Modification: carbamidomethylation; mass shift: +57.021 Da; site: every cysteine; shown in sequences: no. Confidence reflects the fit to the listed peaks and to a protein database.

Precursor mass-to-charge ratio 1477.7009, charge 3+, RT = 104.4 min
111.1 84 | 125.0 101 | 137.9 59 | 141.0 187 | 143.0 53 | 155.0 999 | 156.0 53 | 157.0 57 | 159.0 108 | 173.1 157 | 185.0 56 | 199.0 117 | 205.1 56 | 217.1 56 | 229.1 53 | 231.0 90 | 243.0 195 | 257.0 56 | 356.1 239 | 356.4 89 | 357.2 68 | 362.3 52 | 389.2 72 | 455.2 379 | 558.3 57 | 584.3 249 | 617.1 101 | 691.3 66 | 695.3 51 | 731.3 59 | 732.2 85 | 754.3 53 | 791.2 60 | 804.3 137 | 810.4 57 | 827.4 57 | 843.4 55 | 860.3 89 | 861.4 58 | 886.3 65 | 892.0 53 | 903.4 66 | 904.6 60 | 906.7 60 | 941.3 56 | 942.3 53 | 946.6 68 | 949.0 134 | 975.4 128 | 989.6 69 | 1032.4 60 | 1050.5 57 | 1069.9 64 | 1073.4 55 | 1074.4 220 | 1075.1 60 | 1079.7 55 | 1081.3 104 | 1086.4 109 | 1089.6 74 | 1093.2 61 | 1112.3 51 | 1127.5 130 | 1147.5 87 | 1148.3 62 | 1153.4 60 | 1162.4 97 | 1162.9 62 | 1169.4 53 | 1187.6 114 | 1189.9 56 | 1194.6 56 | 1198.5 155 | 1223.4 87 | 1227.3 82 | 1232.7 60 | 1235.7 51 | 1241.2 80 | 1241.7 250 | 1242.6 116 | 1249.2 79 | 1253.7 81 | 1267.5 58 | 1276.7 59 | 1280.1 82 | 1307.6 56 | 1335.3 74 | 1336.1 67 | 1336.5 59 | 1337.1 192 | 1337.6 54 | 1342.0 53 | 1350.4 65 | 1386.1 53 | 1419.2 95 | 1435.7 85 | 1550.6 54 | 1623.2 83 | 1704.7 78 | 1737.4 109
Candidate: (carb)-QALVEFEDVLGACNAVNYAADNQIYIAGHPAFVNYSTSQK
Confidence: fairly confident
Modified residues: carbamylation on the N-terminus; Source protein: Heterogeneous nuclear ribonucleoprotein L (HNRNPL, P14866); Precursor neutral mass: 4430.081 Da; Residues the ladder does not order: Q1-A2, G11-A15, A20-D21, N22-Q23, I24-A27, G28-H29, P30-A31, F32-V33, N34-K40
Peak labels:
* 243.0 = b2
* 356.1 = b3
* 455.2 = b4
* 584.3 = b5
* 695.3 = y6-H2O
* 731.3 = b6
* 827.4 = y7
* 843.4 = b7-NH3
* 860.3 = b7
* 861.4 = b7 isotope
* 949.0 = y17^2+
* 975.4 = b8
* 1073.4 = y9
* 1074.4 = b9
* 1081.3 = b20-H2O^2+
* 1127.5 = y10-NH3 or y20^2+
* 1147.5 = b21^2+
* 1162.4 = y21^2+
* 1187.6 = b10
* 1198.5 = y22^2+
* 1241.7 = y11
* 1242.6 = y11 isotope
* 1280.1 = y23^2+
* 1337.1 = y24^2+
* 1386.1 = y25^2+
* 1435.7 = y13
* 1623.2 = y30^2+

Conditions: The sample comes from Homo sapiens. Protease used: trypsin. MS/MS on Orbitrap Fusion Lumos, fragmentation by HCD. Fragment m/z values are accurate only to about 0.5.